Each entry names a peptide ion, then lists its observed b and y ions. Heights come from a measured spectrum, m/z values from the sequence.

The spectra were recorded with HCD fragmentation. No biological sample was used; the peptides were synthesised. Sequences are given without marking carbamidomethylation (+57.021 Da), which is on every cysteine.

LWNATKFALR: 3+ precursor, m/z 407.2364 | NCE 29
175.12, 29 (y1) / 288.20, 10 (y2) / 300.17, 12 (b2) / 317.71, 5 (y5++) /
359.24, 34 (y3) / 368.23, 9 (y6++) / 403.75, 21 (y7++) / 460.77, 48 (y8++) /
506.31, 100 (y4) / 553.81, 42 (y9++) / 634.40, 36 (y5) / 735.45, 45 (y6) /
806.49, 36 (y7) / 920.53, 16 (y8)

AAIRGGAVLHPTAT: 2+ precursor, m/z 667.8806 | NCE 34
120.07, 2 (y1) / 191.10, 5 (y2) / 292.15, 7 (y3) / 348.71, 1 (b8++) /
389.20, 65 (y4) / 405.25, 1 (b9++) / 412.27, 6 (b4) / 473.78, 38 (b10++) /
522.31, 6 (b11++) / 526.26, 4 (y5) / 572.83, 17 (b12++) / 597.35, 4 (b7) /
608.35, 10 (b13++) / 696.42, 21 (b8) / 809.50, 84 (b9) / 923.49, 1 (y10) /
946.56, 100 (b10)

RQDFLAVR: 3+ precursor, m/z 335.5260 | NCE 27
173.12, 1 (y3++) / 175.12, 32 (y1) / 200.60, 1 (b3++) / 274.19, 18 (y2) /
285.17, 10 (b2) / 345.22, 92 (y3) / 400.19, 100 (b3) / 458.31, 32 (y4) /
547.26, 65 (b4) / 605.38, 1 (y5) / 660.35, 7 (b5)

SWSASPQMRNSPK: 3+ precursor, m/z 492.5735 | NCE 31
147.11, 5 (y1) / 244.17, 9 (y2) / 274.12, 21 (b2) / 331.20, 1 (y3) /
430.72, 1 (y7++) / 479.25, 33 (y8++) / 522.77, 24 (y9++) / 558.28, 14 (y10++) /
601.34, 2 (y5) / 601.80, 100 (y11++) / 694.84, 1 (y12++) / 732.38, 3 (y6) /
860.44, 2 (y7) / 957.49, 9 (y8) / 1044.53, 3 (y9)

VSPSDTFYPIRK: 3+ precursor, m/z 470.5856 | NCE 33
147.11, 4 (y1) / 187.11, 30 (b2) / 257.18, 19 (y4++) / 303.21, 5 (y2) /
338.71, 4 (y5++) / 416.30, 7 (y3) / 462.77, 4 (y7++) / 513.35, 100 (y4) /
563.80, 9 (y9++) / 612.32, 29 (y10++) / 655.84, 6 (y11++) / 676.41, 33 (y5) /
823.48, 15 (y6) / 924.53, 12 (y7) / 1039.56, 11 (y8) / 1126.59, 17 (y9)